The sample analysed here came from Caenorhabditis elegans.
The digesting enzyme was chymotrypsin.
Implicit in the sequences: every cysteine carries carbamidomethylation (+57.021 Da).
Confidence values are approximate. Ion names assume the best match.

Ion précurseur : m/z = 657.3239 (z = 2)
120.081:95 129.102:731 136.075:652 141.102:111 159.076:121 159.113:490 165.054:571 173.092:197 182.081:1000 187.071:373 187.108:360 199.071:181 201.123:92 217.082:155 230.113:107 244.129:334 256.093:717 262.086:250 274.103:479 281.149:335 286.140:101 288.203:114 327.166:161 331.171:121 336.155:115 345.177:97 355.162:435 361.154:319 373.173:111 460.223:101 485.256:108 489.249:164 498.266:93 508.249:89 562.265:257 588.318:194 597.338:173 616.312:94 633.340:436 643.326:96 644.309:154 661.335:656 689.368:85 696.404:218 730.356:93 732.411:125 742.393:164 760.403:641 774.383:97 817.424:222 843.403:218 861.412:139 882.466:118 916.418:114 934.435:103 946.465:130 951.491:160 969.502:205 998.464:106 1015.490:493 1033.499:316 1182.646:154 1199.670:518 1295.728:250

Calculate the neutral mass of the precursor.
Using (m/z − 1.00728) × 2, the mass is 1312.633 Da.

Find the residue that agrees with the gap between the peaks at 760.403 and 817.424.
Delta = 57.021; match: glycine (G) (residue mass 57.021).

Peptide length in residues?
Its length is 12 residues.

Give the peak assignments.
182.081,y(1) +Y
281.149,y(2) +V
173.092,b(2) +AT
562.265,b(5) +KNM(+15.99)
661.335,b(6) +V
331.171,b(6)^2+
760.403,b(7) +V
817.424,b(8) +G
946.465,b(9) +E
1033.499,b(10) +S
498.266,b(5)-CH4SO
597.338,b(6)-CH4SO
643.326,b(6)-H2O
644.309,b(6)-NH3
696.404,b(7)-CH4SO
742.393,b(7)-H2O
882.466,b(9)-CH4SO
969.502,b(10)-CH4SO
1015.490,b(10)-H2O
508.249,b(10)-H2O^2+
633.340,a(6)
732.411,a(7)
256.093,GES-H2O internal
274.103,GES internal
286.140,VGE internal
361.154,NM(+15.99)V internal
373.173,VGES internal
460.223,NM(+15.99)VV internal
489.249,KNM(+15.99)V internal
136.075,imm Y

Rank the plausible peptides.
ATKNM(+15.99)VVGESVY (almost certain)

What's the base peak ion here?
The ion y(1) accounts for m/z 182.081: the last residue (Y), charge 1+.

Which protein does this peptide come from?
rRNA 2'-O-methyltransferase fibrillarin (fib-1, Q22053), residues 138 to 149.